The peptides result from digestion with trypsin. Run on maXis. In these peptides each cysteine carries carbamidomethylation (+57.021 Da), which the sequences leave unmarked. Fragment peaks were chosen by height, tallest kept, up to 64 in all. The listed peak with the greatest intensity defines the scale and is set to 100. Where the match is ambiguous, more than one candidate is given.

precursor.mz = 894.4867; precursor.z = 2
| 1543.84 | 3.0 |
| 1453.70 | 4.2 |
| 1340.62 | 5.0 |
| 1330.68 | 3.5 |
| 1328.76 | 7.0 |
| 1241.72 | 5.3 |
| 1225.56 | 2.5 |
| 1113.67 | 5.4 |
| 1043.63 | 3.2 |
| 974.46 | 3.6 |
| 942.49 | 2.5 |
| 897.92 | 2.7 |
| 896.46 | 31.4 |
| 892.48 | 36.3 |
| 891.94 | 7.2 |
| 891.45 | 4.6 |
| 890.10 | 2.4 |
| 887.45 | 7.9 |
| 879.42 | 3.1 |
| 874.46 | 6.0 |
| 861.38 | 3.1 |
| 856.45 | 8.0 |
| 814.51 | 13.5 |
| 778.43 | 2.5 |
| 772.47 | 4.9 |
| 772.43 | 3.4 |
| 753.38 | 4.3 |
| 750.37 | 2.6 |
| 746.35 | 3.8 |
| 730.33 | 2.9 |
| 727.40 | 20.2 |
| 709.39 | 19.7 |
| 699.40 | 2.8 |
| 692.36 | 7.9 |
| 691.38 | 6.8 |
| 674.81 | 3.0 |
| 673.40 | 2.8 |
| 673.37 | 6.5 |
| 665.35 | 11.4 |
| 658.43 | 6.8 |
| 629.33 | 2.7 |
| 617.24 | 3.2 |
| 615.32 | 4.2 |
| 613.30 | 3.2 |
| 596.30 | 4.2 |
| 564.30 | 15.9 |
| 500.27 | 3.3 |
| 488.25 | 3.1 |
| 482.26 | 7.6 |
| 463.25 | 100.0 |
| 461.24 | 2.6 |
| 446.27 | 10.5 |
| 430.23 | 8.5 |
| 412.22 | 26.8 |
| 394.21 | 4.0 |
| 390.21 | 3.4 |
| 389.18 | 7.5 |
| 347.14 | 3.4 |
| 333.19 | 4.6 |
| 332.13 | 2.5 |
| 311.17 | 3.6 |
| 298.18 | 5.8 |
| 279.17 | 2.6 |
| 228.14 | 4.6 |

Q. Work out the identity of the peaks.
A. 333.19 -> y3; 446.27 -> y4; 658.43 -> y6; 814.51 -> y8; 1113.67 -> y11; 1241.72 -> y12; 1328.76 -> y13; 1543.84 -> y16; 772.43 -> y16++; 389.18 -> b4; 746.35 -> b8; 861.38 -> b9; 974.46 -> b10; 691.38 -> y14-H2O++

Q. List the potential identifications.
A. MISGASQADIGVLVISAR
P(correct): 99%

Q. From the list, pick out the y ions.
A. y3, y4, y6, y8, y11, y12, y13 and y16.

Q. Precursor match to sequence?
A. The calculated m/z equals 894.4878; accordingly, the error equals -1.3 ppm.